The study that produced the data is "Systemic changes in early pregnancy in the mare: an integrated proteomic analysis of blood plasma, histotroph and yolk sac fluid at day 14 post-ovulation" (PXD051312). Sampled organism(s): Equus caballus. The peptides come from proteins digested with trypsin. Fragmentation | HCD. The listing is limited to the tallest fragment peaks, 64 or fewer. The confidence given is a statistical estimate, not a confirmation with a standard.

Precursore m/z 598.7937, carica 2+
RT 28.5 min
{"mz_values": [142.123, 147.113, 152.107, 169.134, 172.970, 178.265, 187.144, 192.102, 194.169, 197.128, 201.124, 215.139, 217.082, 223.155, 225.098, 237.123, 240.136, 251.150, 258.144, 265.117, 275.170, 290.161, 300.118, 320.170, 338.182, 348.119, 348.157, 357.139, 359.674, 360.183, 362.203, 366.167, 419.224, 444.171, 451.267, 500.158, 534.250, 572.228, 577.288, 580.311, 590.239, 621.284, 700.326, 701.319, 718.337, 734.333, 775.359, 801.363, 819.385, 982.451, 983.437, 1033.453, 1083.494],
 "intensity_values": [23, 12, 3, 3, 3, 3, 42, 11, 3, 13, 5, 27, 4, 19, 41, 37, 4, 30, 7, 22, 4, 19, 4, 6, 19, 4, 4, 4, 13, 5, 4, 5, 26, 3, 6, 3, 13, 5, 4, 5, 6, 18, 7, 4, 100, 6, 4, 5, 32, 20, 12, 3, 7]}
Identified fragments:
| m/z | ion |
|---|---|
| 718.337 | y7+ |
| 187.144 | a2+ |
| 237.123 | int(TY-CO) |
| 819.385 | y8+ |
| 215.139 | b2+ |
| 419.224 | y4+ |
| 265.117 | int(TY) |
| 982.451 | y9+ |
| 621.284 | y6+ |
| 534.250 | y5+ |
| 197.128 | b2-H2O+ |
| 359.674 | y7++ |
| 147.113 | y1+ |
| 700.326 | y7-H2O+ |
| 1083.494 | y10+ |
| 258.144 | y2-NH3+ |
| 572.228 | int(PSDGSQ) |
| 366.167 | int(TYT) |
| 300.118 | int(PSD) |
| 348.157 | int(TYT-H2O) |
| 357.139 | int(PSDG) |
| 275.170 | y2+ |
| 362.203 | y3+ |
| 444.171 | int(PSDGS) |
| 1033.453 | b10-NH3+ |
Proposed peptide: ITYTPSDGSQK
Confidence in the match: almost certain
Mods: none; Chemical formula: C51H81N13O20; Error: +0.6 ppm; Backbone bonds with an ion: 10 of 10; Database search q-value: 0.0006; Precursor neutral mass: 1195.573 Da; Termini: one end was not made by the enzyme; Stretches of unproven order: none